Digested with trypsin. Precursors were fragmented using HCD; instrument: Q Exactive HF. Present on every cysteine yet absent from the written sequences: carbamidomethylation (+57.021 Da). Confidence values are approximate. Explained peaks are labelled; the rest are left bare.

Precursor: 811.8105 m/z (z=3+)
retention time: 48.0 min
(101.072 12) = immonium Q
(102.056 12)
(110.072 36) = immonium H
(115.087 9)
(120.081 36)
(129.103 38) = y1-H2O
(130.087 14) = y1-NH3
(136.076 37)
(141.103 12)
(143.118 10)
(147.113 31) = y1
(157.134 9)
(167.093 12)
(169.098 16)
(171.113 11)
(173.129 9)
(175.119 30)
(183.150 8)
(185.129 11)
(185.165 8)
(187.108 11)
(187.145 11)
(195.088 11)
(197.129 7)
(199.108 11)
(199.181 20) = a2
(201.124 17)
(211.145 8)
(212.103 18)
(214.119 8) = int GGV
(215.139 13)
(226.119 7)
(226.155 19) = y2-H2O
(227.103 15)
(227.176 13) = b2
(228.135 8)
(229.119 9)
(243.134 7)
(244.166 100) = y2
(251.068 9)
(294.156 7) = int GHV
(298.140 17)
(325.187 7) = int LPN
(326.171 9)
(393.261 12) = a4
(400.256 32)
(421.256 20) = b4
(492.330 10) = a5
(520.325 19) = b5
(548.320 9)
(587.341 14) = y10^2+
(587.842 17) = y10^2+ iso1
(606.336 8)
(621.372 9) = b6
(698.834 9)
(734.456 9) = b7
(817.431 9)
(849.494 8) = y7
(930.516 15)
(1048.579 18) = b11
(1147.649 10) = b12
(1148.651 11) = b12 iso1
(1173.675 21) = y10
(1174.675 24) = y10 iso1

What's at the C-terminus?
The residue is lysine (K).

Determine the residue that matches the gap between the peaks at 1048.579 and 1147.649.
The gap equals 99.070 and corresponds to valine (V), which has a residue mass of 99.068.

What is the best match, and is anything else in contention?
LLGHVTIAQ[Deamidated]GGVLPNIHQNLLPK
ID confidence: 95%
Close rivals: none in contention

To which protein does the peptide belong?
Histone H2A (F2DGG6, Hordeum vulgare), residues 98 to 120.

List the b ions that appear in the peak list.
b2, b4, b5, b6, b7, b11 and b12.

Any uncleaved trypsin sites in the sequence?
No missed sites.

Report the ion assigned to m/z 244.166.
The ion observed at m/z 244.166 is y2. It represents the last 2 residues (PK), charge 1+.